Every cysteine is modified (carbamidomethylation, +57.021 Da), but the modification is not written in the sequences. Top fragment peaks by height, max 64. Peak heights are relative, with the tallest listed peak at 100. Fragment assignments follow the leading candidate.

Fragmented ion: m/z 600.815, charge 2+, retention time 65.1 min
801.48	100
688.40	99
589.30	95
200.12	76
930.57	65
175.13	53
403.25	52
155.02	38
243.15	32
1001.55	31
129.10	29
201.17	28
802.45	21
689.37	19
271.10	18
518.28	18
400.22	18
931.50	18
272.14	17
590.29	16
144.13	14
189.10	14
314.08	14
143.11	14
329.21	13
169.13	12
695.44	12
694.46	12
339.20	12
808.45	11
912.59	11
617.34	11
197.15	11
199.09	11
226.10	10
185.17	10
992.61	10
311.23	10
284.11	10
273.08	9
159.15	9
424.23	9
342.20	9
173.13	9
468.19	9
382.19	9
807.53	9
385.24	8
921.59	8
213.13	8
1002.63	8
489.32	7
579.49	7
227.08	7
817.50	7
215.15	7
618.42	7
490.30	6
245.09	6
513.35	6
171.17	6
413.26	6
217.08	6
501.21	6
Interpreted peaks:
801.48,y7
688.40,y6
589.30,y5
200.12,b3
930.57,y8
175.13,y1
403.25,y3
243.15,a4
1001.55,y9
129.10,b2
802.45,y7 M+1
689.37,y6 M+1
271.10,b4
518.28,y4
400.22,b5
931.50,y8 M+1
590.29,y5 M+1
382.19,b5-18
385.24,y3-18
1002.63,y9 M+1
513.35,b6
Top hit: AGAAELVADLDR
P(correct): 0.99
Intensity explained: 63%; Bond coverage: 9 of 11; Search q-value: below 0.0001; Protein match: Proline--tRNA ligase (proS, A0QVM0); Species: Mycolicibacterium smegmatis; Observed mass: 1199.615 Da

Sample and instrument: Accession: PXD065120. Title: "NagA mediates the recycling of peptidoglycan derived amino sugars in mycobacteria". The sample analysed here came from Mycolicibacterium smegmatis. Experimental condition: material: whole cells; medium: Middlebrook 7H9; time: mid-exponential phase (OD600 0.8); genotype: wild type. The digesting enzyme was trypsin. The experiment used Orbitrap Fusion as its mass spectrometer. Fragments were measured at unit resolution, so match them within 0.5 m/z.